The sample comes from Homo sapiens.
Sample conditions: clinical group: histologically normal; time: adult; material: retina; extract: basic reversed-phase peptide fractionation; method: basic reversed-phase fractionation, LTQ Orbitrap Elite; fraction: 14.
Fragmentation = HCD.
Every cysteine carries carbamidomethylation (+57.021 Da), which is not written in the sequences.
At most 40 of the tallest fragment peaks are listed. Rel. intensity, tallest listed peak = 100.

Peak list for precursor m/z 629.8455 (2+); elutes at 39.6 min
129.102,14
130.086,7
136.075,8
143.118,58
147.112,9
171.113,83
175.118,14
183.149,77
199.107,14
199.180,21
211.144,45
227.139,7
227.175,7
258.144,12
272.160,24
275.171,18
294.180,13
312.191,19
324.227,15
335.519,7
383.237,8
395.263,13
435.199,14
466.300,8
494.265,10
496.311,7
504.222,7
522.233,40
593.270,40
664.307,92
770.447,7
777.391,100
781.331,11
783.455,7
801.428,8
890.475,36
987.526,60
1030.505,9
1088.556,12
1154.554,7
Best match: AVTPILAASCQK [0.99]
Modifications: only the fixed ones
Elemental formula: C54H95N15O17S
Calculated mass: 1257.6751 Da
Error: +1.1 ppm
Backbone bonds with an ion: 10 of 11
Precursor neutral mass: 1257.676 Da
Matched peaks: 777.391 y7, 664.307 y6, 171.113 b2, 183.149 int. PI-CO, 987.526 y9, 143.118 a2, 211.144 int. PI, 522.233 y4, 593.270 y5, 890.475 y8, 272.160 b3, 199.180 int. IL-CO, 312.191 int. TPI, 275.171 y2, 324.227 int. PIL, 435.199 y3, 129.102 y1-H2O, 199.107 int. TP, 294.180 int. TPI-H2O, 395.263 int. PILA, 258.144 y2-NH3, 494.265 y9++, 147.112 y1, 466.300 int. PILAA, 227.175 int. IL, 504.222 y4-H2O, 130.086 y1-NH3